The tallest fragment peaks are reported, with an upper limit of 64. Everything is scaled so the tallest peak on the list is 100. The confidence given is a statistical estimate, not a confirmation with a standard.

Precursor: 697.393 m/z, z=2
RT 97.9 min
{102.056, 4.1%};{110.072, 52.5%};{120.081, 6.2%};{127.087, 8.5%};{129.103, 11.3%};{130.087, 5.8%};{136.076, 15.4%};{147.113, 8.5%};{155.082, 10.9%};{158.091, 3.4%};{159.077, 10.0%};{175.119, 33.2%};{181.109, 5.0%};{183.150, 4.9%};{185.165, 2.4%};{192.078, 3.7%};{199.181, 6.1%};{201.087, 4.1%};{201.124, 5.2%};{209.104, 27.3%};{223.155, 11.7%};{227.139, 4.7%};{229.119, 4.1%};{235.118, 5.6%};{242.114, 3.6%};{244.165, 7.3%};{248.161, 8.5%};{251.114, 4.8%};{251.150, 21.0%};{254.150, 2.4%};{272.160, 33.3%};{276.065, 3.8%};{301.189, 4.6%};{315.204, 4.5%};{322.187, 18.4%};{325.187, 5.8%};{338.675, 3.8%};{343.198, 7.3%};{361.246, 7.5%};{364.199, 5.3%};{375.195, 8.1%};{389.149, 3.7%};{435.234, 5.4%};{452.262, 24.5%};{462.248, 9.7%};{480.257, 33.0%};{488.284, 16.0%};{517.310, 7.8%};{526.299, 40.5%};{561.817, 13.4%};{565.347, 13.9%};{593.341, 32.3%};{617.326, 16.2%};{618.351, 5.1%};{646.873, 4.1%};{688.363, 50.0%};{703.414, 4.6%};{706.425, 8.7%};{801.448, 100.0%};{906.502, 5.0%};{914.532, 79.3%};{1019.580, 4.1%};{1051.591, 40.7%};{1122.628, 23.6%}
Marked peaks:
102.06 imm. E
110.07 imm. H
158.09 y1-NH3
159.08 b2
175.12 y1
181.11 int(AH-CO)
201.09 int(AE)
209.10 int(AH)
223.16 int(HL-CO)
244.17 a3
251.15 int(HL)
254.15 b3-H2O
272.16 b3
315.20 a4
322.19 int(IAH)
325.19 b4-H2O
343.20 b4
375.20 y3
452.26 a5
462.25 b5-H2O
480.26 b5
488.28 y4
526.30 y9++
561.82 y10++
565.35 a6
593.34 b6
617.33 y5
646.87 y12++
688.36 y6
706.43 b7
801.45 y7
906.50 b9
914.53 y8
1019.58 b10
1051.59 y9
1122.63 y10
Suggested sequence: TGIAHLLAELAER [0.99]
Mods: none | Formula: C61H104N18O19 | Monoisotopic mass: 1392.7725 Da | Backbone bonds with an ion: 11 of 12 | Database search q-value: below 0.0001 | Organism: Paracoccus denitrificans | Observed mass: 1392.771 Da

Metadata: The biological source of the sample is Paracoccus denitrificans PD1222. Experimental condition: strain: PD1222; material: cells; time: mid-exponential phase; extract: SDS lysate, tryptic peptides (SP3). Digestion protease: trypsin. Source instrument: Q Exactive.